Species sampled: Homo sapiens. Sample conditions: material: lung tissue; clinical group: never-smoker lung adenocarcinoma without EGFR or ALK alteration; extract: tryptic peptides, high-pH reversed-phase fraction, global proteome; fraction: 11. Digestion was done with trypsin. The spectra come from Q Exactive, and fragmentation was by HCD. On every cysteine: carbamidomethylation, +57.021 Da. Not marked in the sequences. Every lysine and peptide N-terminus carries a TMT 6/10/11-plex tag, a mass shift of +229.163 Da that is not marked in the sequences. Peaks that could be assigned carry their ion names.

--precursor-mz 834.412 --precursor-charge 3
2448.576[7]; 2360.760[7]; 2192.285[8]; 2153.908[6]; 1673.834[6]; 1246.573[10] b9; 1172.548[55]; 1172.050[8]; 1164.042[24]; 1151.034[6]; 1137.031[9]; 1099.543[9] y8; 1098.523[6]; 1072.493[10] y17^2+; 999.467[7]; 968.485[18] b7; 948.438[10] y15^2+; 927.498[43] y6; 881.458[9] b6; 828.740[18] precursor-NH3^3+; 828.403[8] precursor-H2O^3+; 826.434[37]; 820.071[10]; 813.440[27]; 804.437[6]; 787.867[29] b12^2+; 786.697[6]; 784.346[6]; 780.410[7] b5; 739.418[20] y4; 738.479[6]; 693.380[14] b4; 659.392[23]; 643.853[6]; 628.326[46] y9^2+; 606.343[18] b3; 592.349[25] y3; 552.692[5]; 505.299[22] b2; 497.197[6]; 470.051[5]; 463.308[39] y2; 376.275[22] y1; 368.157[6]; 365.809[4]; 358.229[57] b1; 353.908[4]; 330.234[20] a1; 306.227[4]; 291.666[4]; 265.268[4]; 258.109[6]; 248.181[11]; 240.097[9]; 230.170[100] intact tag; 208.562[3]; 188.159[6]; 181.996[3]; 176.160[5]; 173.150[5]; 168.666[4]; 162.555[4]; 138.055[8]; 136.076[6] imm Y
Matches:
- QFTSSTSYN(+0.98)RGDSTFESK, 99%
Mods: deamidation on N9
Elemental formula: C102[13C]8H167N25[15N]2O39
Monoisotopic mass: 2500.2124 Da
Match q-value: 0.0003
Protein: Fibrinogen alpha chain (FGA, P02671)
Taxon: Homo sapiens